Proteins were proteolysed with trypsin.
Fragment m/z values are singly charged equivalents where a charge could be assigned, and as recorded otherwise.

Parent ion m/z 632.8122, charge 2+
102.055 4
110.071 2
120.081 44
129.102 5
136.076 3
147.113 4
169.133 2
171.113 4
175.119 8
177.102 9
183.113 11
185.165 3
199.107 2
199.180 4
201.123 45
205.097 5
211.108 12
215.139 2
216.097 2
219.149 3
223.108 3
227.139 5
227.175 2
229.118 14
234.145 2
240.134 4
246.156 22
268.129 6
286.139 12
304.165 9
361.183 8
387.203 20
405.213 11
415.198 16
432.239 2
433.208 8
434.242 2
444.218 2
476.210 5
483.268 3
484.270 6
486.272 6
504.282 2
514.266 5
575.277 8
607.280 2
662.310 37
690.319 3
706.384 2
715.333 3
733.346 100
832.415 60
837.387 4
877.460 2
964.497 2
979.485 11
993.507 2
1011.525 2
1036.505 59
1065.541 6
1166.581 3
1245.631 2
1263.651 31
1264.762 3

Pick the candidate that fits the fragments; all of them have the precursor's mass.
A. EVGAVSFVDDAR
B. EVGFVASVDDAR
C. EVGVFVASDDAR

B. Counting the matched b and y ions gives 9 for A, 13 for B and 9 for C.

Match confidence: 99%
Marked peaks: 175.119 -> y1; 246.156 -> y2; 361.183 -> y3; 476.210 -> y4; 575.277 -> y5; 662.310 -> y6; 733.346 -> y7; 832.415 -> y8; 979.485 -> y9; 1036.505 -> y10; 229.118 -> b2; 286.139 -> b3; 433.208 -> b4; 715.333 -> y7-18; 211.108 -> b2-18; 268.129 -> b3-18; 415.198 -> b4-18; 514.266 -> b5-18; 102.055 -> a1; 201.123 -> a2; 405.213 -> a4; 171.113 -> int. VA; 177.102 -> int. GF-28; 205.097 -> int. GF; 304.165 -> int. VGF; 120.081 -> immonium F